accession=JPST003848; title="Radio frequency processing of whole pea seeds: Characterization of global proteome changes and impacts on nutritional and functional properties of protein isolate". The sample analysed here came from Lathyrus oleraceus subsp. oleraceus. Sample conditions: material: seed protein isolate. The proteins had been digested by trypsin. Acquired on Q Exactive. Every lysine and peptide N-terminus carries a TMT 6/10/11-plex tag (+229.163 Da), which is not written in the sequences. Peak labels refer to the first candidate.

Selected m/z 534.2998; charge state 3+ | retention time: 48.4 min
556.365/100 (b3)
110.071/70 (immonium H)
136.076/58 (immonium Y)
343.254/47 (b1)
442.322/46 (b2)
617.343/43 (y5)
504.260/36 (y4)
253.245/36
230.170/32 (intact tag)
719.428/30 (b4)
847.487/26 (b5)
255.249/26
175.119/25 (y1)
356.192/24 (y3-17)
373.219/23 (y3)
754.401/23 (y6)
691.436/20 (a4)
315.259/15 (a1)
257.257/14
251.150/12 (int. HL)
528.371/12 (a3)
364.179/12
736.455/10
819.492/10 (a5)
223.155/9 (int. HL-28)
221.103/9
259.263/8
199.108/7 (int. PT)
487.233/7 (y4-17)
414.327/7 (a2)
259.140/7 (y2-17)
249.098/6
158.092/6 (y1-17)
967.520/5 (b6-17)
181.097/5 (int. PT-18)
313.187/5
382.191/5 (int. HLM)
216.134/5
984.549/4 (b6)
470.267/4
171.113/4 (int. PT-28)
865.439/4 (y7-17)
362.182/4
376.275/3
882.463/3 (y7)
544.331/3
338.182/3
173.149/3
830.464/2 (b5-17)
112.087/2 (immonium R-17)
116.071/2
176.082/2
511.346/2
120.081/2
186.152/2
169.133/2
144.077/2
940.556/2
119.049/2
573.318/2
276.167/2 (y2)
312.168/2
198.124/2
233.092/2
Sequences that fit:
- LVNYQHLMPTR, 99%
Calculated mass: 1599.8758 Da
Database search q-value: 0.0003
Observed mass: 1599.878 Da